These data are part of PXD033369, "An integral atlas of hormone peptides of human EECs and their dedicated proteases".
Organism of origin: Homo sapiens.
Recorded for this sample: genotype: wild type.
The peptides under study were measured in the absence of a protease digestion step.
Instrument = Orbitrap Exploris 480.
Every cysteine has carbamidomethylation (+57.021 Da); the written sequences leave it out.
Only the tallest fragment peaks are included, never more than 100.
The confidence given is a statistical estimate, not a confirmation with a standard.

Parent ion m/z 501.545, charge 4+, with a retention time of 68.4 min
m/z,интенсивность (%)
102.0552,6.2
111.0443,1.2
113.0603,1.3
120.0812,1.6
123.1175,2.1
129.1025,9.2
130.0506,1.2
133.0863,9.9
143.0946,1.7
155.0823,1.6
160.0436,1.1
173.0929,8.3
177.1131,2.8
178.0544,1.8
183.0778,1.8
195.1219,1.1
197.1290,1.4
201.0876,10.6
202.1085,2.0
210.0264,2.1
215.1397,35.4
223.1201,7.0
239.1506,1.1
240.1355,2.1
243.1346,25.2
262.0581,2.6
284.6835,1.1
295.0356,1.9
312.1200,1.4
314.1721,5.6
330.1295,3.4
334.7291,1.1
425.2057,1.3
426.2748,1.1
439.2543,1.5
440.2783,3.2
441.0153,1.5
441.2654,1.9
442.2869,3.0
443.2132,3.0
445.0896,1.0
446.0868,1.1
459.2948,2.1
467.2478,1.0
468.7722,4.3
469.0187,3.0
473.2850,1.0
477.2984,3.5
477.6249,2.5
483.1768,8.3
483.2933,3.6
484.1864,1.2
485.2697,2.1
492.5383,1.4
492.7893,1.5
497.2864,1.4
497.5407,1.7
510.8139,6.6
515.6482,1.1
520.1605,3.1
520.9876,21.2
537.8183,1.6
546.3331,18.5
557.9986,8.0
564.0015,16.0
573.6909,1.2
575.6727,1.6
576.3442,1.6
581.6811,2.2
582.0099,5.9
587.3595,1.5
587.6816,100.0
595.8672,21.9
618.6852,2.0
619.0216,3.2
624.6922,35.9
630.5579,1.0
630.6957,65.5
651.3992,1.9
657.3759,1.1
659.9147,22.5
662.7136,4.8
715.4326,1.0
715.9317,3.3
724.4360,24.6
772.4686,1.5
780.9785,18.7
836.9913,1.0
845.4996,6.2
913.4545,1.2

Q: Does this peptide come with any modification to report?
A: Yes. Present: amidation on the C-terminus.

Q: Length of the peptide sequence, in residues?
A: It has 17 residues.

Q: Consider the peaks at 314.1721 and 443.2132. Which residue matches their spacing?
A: Delta = 129.0411; match: glutamate (E) (residue mass 129.0426).

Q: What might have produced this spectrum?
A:
* IEAELEKVAHQLQALRR-(amid): 0.99

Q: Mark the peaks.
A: {"587.6816": "y15+++", "630.6957": "y16+++", "215.1397": "a2", "243.1346": "b2", "724.4360": "y12++", "659.9147": "y11++", "595.8672": "y10++", "520.9876": "y13+++", "780.9785": "y13++", "546.3331": "y9++", "564.0015": "y14+++", "201.0876": "internal-EA", "173.0929": "internal-EA-CO", "510.8139": "y8++", "845.4996": "y14++", "102.0552": "immonium E", "314.1721": "b3", "483.2933": "y12+++", "330.1295": "internal-EAE", "440.2783": "y11+++", "442.2869": "y7++", "443.2132": "b4", "651.3992": "y11-NH3++", "441.2654": "y15++++ isotope", "183.0778": "internal-EA-H2O", "497.5407": "precursor-NH3++++ isotope", "537.8183": "y9-NH3++", "441.0153": "y15++++", "772.4686": "y13-NH3++", "587.3595": "y10-NH3++", "312.1200": "internal-EAE-H2O", "497.2864": "precursor-NH3++++", "425.2057": "b4-H2O", "426.2748": "internal-LQAL", "715.4326": "y12-H2O++", "836.9913": "y14-NH3++"}